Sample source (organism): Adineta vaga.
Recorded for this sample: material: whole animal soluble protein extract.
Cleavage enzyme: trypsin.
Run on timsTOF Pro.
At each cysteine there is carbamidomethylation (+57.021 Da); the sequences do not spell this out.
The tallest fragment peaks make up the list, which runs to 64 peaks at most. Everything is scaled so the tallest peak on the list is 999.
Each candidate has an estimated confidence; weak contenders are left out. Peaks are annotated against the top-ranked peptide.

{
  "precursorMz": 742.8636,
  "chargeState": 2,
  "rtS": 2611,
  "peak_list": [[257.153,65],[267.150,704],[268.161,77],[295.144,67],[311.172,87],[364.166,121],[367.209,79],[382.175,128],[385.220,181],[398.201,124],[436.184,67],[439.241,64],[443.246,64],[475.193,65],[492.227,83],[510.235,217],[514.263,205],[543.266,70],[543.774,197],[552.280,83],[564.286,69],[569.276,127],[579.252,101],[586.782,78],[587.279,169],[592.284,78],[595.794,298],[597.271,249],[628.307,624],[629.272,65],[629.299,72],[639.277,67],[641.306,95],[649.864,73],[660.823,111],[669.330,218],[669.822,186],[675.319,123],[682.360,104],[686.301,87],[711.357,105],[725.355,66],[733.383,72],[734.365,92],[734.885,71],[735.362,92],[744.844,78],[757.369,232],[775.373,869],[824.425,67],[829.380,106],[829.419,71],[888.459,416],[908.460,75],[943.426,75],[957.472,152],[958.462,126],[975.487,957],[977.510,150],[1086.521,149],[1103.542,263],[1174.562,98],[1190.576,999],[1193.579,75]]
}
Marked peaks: 1190.576 -> y10, 975.487 -> y8, 775.373 -> y6, 267.150 -> a2, 628.307 -> y5, 888.459 -> y7, 595.794 -> y10^2+, 1103.542 -> y9, 597.271 -> b5, 757.369 -> y6-18, 669.330 -> y11^2+, 510.235 -> b4, 514.263 -> y4, 385.220 -> y3, 587.279 -> y10-17^2+, 957.472 -> y8-18, 1086.521 -> y9-17, 382.175 -> b3, 569.276 -> a5, 958.462 -> y8-17, 364.166 -> b3-18, 660.823 -> y11-17^2+, 579.252 -> b5-18, 492.227 -> b4-18, 552.280 -> y9^2+, 367.209 -> y3-18, 586.782 -> y10-18^2+, 543.266 -> y9-18^2+, 295.144 -> b2
Top hit: FFSQSLFNEHTK, probability 99%
Mods: none
Theoretical neutral mass: 1483.7096 Da
Error: +2.1 ppm
Cleavages seen: 9 of 11
Measured neutral mass: 1483.713 Da
Order taken from the database: H10-K12